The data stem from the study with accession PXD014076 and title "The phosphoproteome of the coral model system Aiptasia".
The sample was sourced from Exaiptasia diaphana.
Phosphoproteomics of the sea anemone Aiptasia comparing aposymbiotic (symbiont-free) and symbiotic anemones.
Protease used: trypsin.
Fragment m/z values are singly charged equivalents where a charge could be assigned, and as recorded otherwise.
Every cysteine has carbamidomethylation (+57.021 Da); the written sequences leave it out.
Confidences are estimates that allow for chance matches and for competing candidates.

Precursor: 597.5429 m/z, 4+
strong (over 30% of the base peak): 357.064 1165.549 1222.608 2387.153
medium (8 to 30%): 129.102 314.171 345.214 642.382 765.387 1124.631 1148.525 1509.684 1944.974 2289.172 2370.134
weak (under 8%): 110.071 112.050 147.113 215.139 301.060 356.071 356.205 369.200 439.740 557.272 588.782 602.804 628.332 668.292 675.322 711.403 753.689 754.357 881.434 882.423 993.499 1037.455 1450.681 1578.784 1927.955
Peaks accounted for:
y1 147.11
y3 345.21
y6 642.38
y11 1222.61
y14 1509.68
y20+++ 753.69
b5 628.33
b6 765.39
b7++ 439.74
b8 993.50
b10 1165.55
b12++ 675.32
b13 1450.68
b14 1578.78
y1-H2O 129.10
y7-H3PO4 711.40
y7-H3PO4++ 356.21
y11-H3PO4 1124.63
y11-H2O++ 602.80
b10-NH3 1148.53
b18-H3PO4 1944.97
precursor 2387.15
immonium H 110.07
Ranked matches:
1. KLEEQHLN[+0.9840]GDPSTKS[+79.9663]PTVPTK - 90%
Chemical formula: C99H164N27O39P
Calculated mass: 2386.1417 Da
From protein: Rootletin-like coiled-coil domain-containing protein (A0A913X998)
Location: 37-57
Taxon: Exaiptasia diaphana
Stretches of unproven order: L2-Q5, G9-D10, P11-S12, P16-V18, P19-T20